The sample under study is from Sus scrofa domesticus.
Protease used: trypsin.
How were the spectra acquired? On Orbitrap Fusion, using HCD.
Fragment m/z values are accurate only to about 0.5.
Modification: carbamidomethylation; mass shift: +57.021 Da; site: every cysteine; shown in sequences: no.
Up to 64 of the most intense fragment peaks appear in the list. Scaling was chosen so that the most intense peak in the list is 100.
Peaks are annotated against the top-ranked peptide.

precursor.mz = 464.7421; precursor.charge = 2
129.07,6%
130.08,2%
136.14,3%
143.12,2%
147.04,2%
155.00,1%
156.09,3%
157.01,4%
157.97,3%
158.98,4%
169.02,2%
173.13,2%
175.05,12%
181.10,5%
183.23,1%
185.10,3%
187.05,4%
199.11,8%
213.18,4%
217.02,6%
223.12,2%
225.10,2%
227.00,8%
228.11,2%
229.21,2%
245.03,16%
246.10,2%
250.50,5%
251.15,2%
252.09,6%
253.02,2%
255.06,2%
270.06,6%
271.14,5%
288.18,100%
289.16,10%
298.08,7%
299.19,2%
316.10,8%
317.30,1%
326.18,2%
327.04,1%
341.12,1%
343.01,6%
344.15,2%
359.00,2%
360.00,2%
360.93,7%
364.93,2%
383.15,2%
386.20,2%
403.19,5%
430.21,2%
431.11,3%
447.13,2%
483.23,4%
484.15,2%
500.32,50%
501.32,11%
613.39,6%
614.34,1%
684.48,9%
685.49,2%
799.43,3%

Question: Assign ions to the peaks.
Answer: 175.05 [y1 +R], 288.18 [y2 +L], 403.19 [y3 +D], 500.32 [y4 +P], 613.39 [y5 +L], 684.48 [y6 +A], 799.43 [y7 +D], 245.03 [b2 +ED], 316.10 [b3 +A], 157.01 [y1-18], 483.23 [y4-17], 227.00 [b2-18], 298.08 [b3-18], 217.02 [a2], 484.15 [y4-17 13C], 501.32 [y4 13C], 614.34 [y5 13C], 685.49 [y6 13C]

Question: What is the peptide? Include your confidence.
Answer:
1. EDALPDLR (0.99)

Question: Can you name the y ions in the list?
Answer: y1, y2, y3, y4, y5, y6 and y7.

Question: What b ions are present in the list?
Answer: b2 and b3.

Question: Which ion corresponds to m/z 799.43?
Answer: m/z 799.43, ion y7, the last 7 residues (DALPDLR), charge 1+.

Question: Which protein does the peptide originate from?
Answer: Basigin (BSG, A0A0B8RT65), residues 64 to 71.